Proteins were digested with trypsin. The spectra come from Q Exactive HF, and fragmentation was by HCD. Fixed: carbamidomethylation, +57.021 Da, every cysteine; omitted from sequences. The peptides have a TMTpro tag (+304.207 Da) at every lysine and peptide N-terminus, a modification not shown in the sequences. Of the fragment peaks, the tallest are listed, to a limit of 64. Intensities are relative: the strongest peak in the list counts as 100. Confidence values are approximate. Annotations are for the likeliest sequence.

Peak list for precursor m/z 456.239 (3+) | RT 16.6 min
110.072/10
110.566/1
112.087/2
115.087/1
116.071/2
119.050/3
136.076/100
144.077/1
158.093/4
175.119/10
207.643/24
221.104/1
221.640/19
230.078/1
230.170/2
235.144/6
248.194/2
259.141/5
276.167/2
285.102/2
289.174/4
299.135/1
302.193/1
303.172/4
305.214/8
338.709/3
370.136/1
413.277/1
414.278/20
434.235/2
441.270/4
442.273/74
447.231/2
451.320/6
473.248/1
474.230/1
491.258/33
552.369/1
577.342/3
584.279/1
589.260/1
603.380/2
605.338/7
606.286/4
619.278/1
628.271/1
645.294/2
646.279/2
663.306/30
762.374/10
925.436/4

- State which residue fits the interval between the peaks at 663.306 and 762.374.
  The distance between the peaks is 99.068, which fits the residue mass of valine (V), 99.068.

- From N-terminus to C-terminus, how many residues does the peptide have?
  Number of residues: 10.

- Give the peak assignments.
  - 136.076: imm(Y)
- 442.273: b1
- 491.258: y5
- 663.306: y7
- 414.278: a1
- 221.640: b1^2
- 110.072: imm(H)
- 762.374: y8
- 175.119: y1
- 305.214: cleaved tag
- 605.338: b2
- 259.141: y2-17
- 303.172: b2^2
- 606.286: y6
- 158.093: y1-17
- 925.436: y9
- 577.342: a2
- 112.087: imm(R-17)
- 434.235: y4
- 645.294: y7-18
- 276.167: y2
- 646.279: y7-17
- 473.248: y5-18
- 474.230: y5-17
- 230.078: int. GDG
- 589.260: y6-17

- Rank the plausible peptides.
  HYVGDGGTTR (prob. 99%)

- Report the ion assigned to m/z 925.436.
  The identity of the m/z 925.436 peak is y9: the last 9 residues (YVGDGGTTR), charge 1+.

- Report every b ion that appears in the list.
  b1 and b2.